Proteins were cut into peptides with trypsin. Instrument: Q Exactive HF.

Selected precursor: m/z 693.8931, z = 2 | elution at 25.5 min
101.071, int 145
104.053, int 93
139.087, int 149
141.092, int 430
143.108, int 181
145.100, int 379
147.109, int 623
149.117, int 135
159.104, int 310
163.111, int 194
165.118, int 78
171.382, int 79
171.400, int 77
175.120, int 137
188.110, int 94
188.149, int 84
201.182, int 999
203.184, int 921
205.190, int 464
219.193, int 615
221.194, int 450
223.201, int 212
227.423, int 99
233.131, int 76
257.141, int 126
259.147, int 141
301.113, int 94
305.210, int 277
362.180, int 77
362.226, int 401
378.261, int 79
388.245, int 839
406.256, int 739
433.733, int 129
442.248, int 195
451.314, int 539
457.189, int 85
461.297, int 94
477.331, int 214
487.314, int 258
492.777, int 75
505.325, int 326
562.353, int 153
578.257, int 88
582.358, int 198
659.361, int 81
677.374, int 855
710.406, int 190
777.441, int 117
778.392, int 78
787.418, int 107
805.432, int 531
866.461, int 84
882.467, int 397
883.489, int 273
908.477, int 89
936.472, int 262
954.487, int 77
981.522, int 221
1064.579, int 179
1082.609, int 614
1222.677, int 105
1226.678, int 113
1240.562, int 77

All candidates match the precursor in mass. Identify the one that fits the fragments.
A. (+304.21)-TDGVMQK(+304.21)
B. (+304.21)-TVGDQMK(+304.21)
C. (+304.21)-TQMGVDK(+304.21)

B, (+304.21)-TVGDQMK(+304.21). Per candidate, the matched b and y ions number 6 for A, 11 for B and 4 for C.

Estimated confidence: 99%
What each peak is: 101.07 is immonium Q | 104.05 is immonium M | 301.11 is internal GDQ | 305.21 is tag ion | 378.26 is a1+ | 406.26 is b1+ | 451.31 is y1+ | 477.33 is a2+ | 487.31 is b2-H2O+ | 505.33 is b2+ | 562.35 is b3+ | 582.36 is y2+ | 659.36 is b4-H2O+ | 677.37 is b4+ | 710.41 is y3+ | 777.44 is a5+ | 787.42 is b5-H2O+ | 805.43 is b5+ | 882.47 is y5+ | 908.48 is a6+ | 936.47 is b6+ | 981.52 is y6+